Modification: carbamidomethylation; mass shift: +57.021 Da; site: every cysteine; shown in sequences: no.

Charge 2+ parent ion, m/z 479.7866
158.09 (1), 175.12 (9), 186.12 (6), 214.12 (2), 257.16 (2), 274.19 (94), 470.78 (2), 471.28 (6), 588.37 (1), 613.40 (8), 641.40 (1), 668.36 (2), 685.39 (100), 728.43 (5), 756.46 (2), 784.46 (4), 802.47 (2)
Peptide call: none found
Observed mass: 957.559 Da

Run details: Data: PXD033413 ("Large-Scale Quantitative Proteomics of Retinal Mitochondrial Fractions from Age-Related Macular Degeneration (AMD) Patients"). Material from Homo sapiens was analysed. Sample details: material: retinal pigment epithelium, organelle-enriched fraction; clinical group: early AMD (Minnesota Grading System stage 2). For digestion, trypsin was used. Source instrument: Orbitrap Fusion Lumos.